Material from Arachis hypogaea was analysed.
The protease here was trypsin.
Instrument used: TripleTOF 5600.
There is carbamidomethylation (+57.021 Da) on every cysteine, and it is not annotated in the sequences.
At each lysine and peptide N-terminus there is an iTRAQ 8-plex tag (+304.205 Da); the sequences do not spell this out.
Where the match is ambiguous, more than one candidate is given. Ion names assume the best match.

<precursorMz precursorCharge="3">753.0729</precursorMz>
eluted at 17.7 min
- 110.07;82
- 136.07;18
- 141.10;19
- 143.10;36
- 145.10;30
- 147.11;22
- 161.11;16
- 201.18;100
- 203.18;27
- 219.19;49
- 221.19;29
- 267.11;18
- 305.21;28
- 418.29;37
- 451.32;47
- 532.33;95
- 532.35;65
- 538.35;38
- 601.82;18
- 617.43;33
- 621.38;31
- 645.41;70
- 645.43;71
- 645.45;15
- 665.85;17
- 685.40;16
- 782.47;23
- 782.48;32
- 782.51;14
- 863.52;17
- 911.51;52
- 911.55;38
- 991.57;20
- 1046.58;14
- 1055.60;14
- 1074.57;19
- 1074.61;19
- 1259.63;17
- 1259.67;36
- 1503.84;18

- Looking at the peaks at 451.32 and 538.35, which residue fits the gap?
  gap=87.03; residue=serine (S); residue mass=87.03

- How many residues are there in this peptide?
  Length: 14 residues.

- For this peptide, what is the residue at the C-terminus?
  Lysine (K).

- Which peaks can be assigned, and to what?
  H immonium = 110.07 | Y immonium = 136.07 | internal HE = 267.11 | tag ion = 305.21 | b1 = 418.29 | y1 = 451.32 | b2 = 532.35 | y2 = 538.35 | b7(2+) = 601.82 | a3 = 617.43 | y3-CH4SO = 621.38 | b3 = 645.43 | b9(2+) = 665.85 | b4 = 782.48 | b5 = 911.51 | y7-CH4SO = 991.57 | b6 = 1074.57 | b8 = 1259.67

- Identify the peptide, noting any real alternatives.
  LNIHEYQGAELM[+15.9949]SK, 99%

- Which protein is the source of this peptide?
  Succinate--CoA ligase [ADP-forming] subunit beta, mitochondrial (Ahy_A02g009260, A0A445EGP6), residues 28 to 41 (not unique: other genes encoding it, 1).